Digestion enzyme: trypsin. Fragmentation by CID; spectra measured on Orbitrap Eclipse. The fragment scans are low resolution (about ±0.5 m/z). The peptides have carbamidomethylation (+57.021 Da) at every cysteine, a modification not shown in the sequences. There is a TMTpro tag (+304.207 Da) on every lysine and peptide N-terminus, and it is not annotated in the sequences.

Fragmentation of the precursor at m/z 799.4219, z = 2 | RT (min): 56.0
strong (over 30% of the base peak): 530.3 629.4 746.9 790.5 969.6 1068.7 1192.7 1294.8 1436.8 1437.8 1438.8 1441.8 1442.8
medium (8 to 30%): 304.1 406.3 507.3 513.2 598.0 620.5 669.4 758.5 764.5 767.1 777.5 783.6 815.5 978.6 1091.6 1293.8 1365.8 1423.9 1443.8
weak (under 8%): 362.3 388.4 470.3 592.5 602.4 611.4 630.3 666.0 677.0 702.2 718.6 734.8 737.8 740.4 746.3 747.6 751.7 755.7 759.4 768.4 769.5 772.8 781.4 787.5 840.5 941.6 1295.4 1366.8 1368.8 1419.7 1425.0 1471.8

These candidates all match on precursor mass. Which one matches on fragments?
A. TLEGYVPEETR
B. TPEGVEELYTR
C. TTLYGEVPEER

TTLYGEVPEER, listed as C. Looking at matched b and y ions, we get 3 for A, 3 for B and 17 for C.

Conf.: 99%
Explained peaks: 304.1 is y2, 406.3 is b1, 507.3 is b2, 513.2 is y4-NH3, 530.3 is y4, 592.5 is a3, 602.4 is b3-H2O, 611.4 is y5-H2O, 620.5 is b3, 629.4 is y5, 630.3 is y5 iso1, 740.4 is y6-H2O, 758.5 is y6, 759.4 is y6 iso1, 783.6 is b4, 790.5 is prec-H2O++, 815.5 is y7, 840.5 is b5, 941.6 is a6, 969.6 is b6, 978.6 is y8, 1068.7 is b7, 1091.6 is y9, 1192.7 is y10, 1294.8 is b9, 1423.9 is b10, 1425.0 is b10 iso1